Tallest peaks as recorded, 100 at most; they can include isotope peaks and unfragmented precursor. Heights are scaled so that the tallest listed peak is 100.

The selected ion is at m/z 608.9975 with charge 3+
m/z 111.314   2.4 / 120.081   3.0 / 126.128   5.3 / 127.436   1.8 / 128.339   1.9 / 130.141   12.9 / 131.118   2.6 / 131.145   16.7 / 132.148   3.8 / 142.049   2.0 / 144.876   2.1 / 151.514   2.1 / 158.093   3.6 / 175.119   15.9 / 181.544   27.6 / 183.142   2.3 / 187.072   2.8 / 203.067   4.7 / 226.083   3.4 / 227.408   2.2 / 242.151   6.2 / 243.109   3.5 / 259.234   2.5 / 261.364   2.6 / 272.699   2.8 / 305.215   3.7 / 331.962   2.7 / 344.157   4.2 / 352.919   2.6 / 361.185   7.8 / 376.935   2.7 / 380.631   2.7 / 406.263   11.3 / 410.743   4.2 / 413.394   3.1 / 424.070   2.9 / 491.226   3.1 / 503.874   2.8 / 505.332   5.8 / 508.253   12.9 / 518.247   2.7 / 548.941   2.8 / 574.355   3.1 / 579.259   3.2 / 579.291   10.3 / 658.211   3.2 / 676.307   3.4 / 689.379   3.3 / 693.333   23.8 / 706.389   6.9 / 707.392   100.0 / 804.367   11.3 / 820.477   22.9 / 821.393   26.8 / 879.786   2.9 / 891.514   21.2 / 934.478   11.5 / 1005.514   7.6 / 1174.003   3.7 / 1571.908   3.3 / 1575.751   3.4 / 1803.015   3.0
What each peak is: 120.081 = immonium F; 126.128 = reporter ion; 130.141 = reporter ion; 131.145 = reporter ion; 132.148 = reporter ion; 158.093 = y1-NH3; 175.119 = y1; 187.072 = int. GE; 203.067 = int. SD; 242.151 = int. LQ; 243.109 = int. QN; 305.215 = cleaved tag; 344.157 = y3-NH3; 361.185 = y3; 406.263 = b1; 491.226 = y4-NH3; 505.332 = b2; 508.253 = y4; 574.355 = b3-H2O; 579.291 = y5; 676.307 = y6-NH3; 689.379 = b4-H2O; 693.333 = y6; 707.392 = b4; 804.367 = y7-NH3; 820.477 = b5; 821.393 = y7; 891.514 = b6; 934.478 = y8; 1005.514 = y9
Suggested sequence: [TMTpro]-TVSDLALQNAFGER, 99%
Monoisotopic mass: 1823.9702 Da
Bonds covered: 11 of 13
Protein's organism: Mus musculus
Observed mass: 1823.971 Da
Residues the ladder does not order: S3-D4, G12-E13

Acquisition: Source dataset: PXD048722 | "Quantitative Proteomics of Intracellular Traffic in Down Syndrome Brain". In terms of species, the sample is from Mus musculus. The sample: strain: Ts65Dn x B6C3F1 offspring; material: cerebral cortex synaptic fraction; extract: Triton-insoluble synaptic fraction. The proteins underwent trypsin digestion. The experiment used Orbitrap Fusion as its mass spectrometer.